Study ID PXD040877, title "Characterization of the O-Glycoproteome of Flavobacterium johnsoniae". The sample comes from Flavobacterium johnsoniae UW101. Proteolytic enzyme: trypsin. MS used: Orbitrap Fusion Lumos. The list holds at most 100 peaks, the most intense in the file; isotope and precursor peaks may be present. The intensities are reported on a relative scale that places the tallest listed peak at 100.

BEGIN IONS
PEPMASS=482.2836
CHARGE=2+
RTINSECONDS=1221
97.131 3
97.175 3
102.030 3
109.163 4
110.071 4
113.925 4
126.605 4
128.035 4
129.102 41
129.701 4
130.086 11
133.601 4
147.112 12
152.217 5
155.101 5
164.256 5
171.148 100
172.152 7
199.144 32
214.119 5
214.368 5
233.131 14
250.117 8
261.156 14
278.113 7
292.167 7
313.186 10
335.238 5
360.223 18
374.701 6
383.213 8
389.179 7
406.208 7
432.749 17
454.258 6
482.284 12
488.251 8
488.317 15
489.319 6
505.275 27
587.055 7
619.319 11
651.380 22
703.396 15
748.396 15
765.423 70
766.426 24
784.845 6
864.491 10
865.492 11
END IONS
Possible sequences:
#1 VVNYKVNK - 0.99
PTMs: none
Molecular formula: C44H74N12O12
Monoisotopic mass: 962.5549 Da
Intensity explained: 78%
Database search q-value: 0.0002
Protein: Fructose-1,6-bisphosphatase class 1 (fbp, A5FMJ5)
Taxon: Flavobacterium johnsoniae
Residues the ladder does not order: none
Ion assignments:
y1-18 129.102
y1-17 130.086
y1 147.112
a2 171.148
a2 iso1 172.152
b2 199.144
internal VN 214.119
internal NY-28 250.117
y2 261.156
internal NY 278.113
internal YK 292.167
b3 313.186
y3 360.223
y6-17^2 374.701
y6^2 383.213
internal NYK 406.208
y7^2 432.749
precursor^2 482.284
y4 488.317
y4 iso1 489.319
internal VNYK 505.275
y5 651.380
y6-17 748.396
y6 765.423
y6 iso1 766.426
y7 864.491